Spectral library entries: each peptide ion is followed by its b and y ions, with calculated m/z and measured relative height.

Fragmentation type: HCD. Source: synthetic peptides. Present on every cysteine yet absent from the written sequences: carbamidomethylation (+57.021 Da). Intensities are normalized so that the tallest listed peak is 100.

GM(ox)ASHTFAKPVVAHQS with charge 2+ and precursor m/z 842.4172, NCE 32
1313.667 (rel. 26.2) (b(13)), 1184.642 (rel. 37.6) (y(11)),
1143.562 (rel. 31.5) (b(11)), 1083.595 (rel. 40.1) (y(10)),
947.440 (rel. 29.9) (b(9)), 936.526 (rel. 30.0) (y(9)),
865.489 (rel. 24.6) (y(8)), 748.308 (rel. 29.6) (b(7)),
737.394 (rel. 76.4) (y(7)), 725.867 (rel. 47.7) (b(14)^2+),
601.240 (rel. 30.1) (b(6)), 541.273 (rel. 23.8) (y(5)),
442.204 (rel. 38.8) (y(4)), 371.167 (rel. 100.0) (y(3)),
234.108 (rel. 32.1) (y(2)), 205.064 (rel. 22.1) (b(2))

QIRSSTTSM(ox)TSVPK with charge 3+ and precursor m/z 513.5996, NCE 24
1008.478 (rel. 1.3) (b(9)), 866.429 (rel. 20.9) (y(8)),
861.442 (rel. 8.6) (b(8)), 774.410 (rel. 25.1) (b(7)),
765.381 (rel. 66.8) (y(7)), 705.867 (rel. 8.2) (y(13)^2+),
678.349 (rel. 45.4) (y(6)), 673.363 (rel. 31.9) (b(6)),
649.324 (rel. 20.5) (y(12)^2+), 648.317 (rel. 4.3) (b(12)^2+),
598.782 (rel. 5.9) (b(11)^2+), 531.314 (rel. 55.1) (y(5)),
504.743 (rel. 11.9) (b(9)^2+), 484.242 (rel. 2.0) (y(9)^2+),
433.718 (rel. 19.4) (y(8)^2+), 431.225 (rel. 4.8) (b(8)^2+),
430.266 (rel. 20.3) (y(4)), 387.709 (rel. 8.8) (b(7)^2+),
383.194 (rel. 36.4) (y(7)^2+), 343.234 (rel. 7.3) (y(3)),
339.678 (rel. 11.1) (y(6)^2+), 337.185 (rel. 7.8) (b(6)^2+),
266.160 (rel. 1.0) (y(5)^2+), 244.166 (rel. 100.0) (y(2)),
242.150 (rel. 2.0) (b(2)), 147.113 (rel. 9.9) (y(1))

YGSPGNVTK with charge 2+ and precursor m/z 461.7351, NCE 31
759.400 (rel. 54.6) (y(8)), 702.378 (rel. 28.7) (y(7)),
615.346 (rel. 100.0) (y(6)), 576.241 (rel. 0.4) (b(6)),
518.293 (rel. 25.4) (y(5)), 461.272 (rel. 7.9) (y(4)),
351.693 (rel. 9.1) (y(7)^2+), 347.229 (rel. 6.6) (y(3)),
308.177 (rel. 47.7) (y(6)^2+), 308.124 (rel. 14.7) (b(3)),
248.160 (rel. 14.8) (y(2)), 231.140 (rel. 0.3) (y(4)^2+),
221.092 (rel. 74.8) (b(2)), 147.113 (rel. 8.9) (y(1))

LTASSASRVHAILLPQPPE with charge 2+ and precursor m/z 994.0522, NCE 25
1645.938 (rel. 20.9) (b(16)), 1420.827 (rel. 38.3) (b(14)),
1307.743 (rel. 13.9) (b(13)), 1194.659 (rel. 13.3) (b(12)),
1081.575 (rel. 3.9) (b(11)), 1010.538 (rel. 3.7) (b(10)),
871.999 (rel. 10.4) (b(17)^2+), 823.473 (rel. 30.1) (b(16)^2+),
793.445 (rel. 3.8) (y(7)), 710.917 (rel. 10.5) (b(14)^2+),
680.361 (rel. 15.8) (y(6)), 654.375 (rel. 10.1) (b(13)^2+),
567.277 (rel. 41.4) (y(5)), 342.166 (rel. 100.0) (y(3))

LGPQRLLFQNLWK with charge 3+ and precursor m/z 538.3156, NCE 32
1167.663 (rel. 8.1) (b(10)), 1061.614 (rel. 0.6) (y(8)),
1053.620 (rel. 0.6) (b(9)), 948.530 (rel. 3.0) (y(7)),
925.562 (rel. 1.8) (b(8)), 835.446 (rel. 17.4) (y(6)),
778.493 (rel. 5.5) (b(7)), 750.428 (rel. 100.0) (y(12)^2+),
733.917 (rel. 0.5) (b(12)^2+), 721.917 (rel. 44.4) (y(11)^2+),
688.378 (rel. 9.4) (y(5)), 673.391 (rel. 12.4) (y(10)^2+),
665.409 (rel. 13.4) (b(6)), 640.877 (rel. 1.3) (b(11)^2+),
609.361 (rel. 5.2) (y(9)^2+), 584.335 (rel. 6.4) (b(10)^2+),
560.319 (rel. 8.5) (y(4)), 552.325 (rel. 5.1) (b(5)),
527.314 (rel. 1.3) (b(9)^2+), 446.276 (rel. 4.4) (y(3)),
418.227 (rel. 2.2) (y(6)^2+), 396.224 (rel. 0.5) (b(4)),
389.750 (rel. 1.5) (b(7)^2+), 344.692 (rel. 0.4) (y(5)^2+),
333.192 (rel. 19.6) (y(2)), 276.666 (rel. 1.8) (b(5)^2+),
171.113 (rel. 11.2) (b(2)), 147.113 (rel. 11.9) (y(1))

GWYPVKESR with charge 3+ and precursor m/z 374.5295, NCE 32
715.410 (rel. 34.6) (y(6)), 618.357 (rel. 65.3) (y(5)),
519.289 (rel. 95.6) (y(4)), 439.740 (rel. 19.2) (y(7)^2+),
407.171 (rel. 1.0) (b(3)), 391.194 (rel. 29.7) (y(3)),
358.208 (rel. 100.0) (y(6)^2+), 309.682 (rel. 7.4) (y(5)^2+),
262.151 (rel. 31.8) (y(2)), 260.148 (rel. 6.5) (y(4)^2+),
244.108 (rel. 32.9) (b(2)), 175.119 (rel. 25.7) (y(1))

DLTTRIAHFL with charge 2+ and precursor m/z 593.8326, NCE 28
958.547 (rel. 11.8) (y(8)), 908.495 (rel. 45.4) (b(8)),
857.499 (rel. 5.2) (y(7)), 771.436 (rel. 42.4) (b(7)),
756.452 (rel. 2.1) (y(6)), 700.399 (rel. 4.5) (b(6)),
600.350 (rel. 1.8) (y(5)), 587.315 (rel. 4.5) (b(5)),
536.319 (rel. 12.2) (y(9)^2+), 528.285 (rel. 50.4) (b(9)^2+),
487.266 (rel. 3.2) (y(4)), 479.777 (rel. 8.6) (y(8)^2+),
454.751 (rel. 100.0) (b(8)^2+), 429.253 (rel. 0.8) (y(7)^2+),
416.229 (rel. 12.7) (y(3)), 386.222 (rel. 2.0) (b(7)^2+),
350.703 (rel. 0.4) (b(6)^2+), 330.166 (rel. 1.8) (b(3)),
279.170 (rel. 31.8) (y(2)), 229.118 (rel. 6.8) (b(2))

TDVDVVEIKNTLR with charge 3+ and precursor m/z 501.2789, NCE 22
972.584 (rel. 1.0) (y(8)), 873.515 (rel. 1.0) (y(7)),
744.473 (rel. 1.1) (y(6)), 700.891 (rel. 25.6) (y(12)^2+),
643.377 (rel. 100.0) (y(11)^2+), 629.314 (rel. 1.8) (b(6)),
593.843 (rel. 47.6) (y(10)^2+), 536.330 (rel. 11.0) (y(9)^2+),
530.246 (rel. 0.7) (b(5)), 503.294 (rel. 2.7) (y(4)),
486.795 (rel. 7.8) (y(8)^2+), 437.261 (rel. 1.9) (y(7)^2+),
431.177 (rel. 2.3) (b(4)), 372.740 (rel. 3.8) (y(6)^2+),
316.198 (rel. 0.8) (y(5)^2+), 316.150 (rel. 4.7) (b(3)),
217.082 (rel. 27.8) (b(2))